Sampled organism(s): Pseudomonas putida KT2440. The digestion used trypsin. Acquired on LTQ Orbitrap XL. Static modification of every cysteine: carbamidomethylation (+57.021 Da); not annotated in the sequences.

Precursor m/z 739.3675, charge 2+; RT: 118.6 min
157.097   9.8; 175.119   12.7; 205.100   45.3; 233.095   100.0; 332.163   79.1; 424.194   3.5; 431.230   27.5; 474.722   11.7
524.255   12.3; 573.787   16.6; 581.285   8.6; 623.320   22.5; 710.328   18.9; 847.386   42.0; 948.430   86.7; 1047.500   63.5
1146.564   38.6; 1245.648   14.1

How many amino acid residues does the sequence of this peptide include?
Number of residues: 13.

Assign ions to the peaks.
y1 = 175.12 | y5 = 581.29 | y6 = 710.33 | y7 = 847.39 | y7 2+ = 424.19 | y8 = 948.43 | y8 2+ = 474.72 | y9 = 1047.50 | y9 2+ = 524.26 | y10 = 1146.56 | y10 2+ = 573.79 | y11 = 1245.65 | y11 2+ = 623.32 | b2 = 233.10 | b3 = 332.16 | b4 = 431.23 | a2 = 205.10

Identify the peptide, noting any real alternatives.
TMVVVTHEMGFAR - high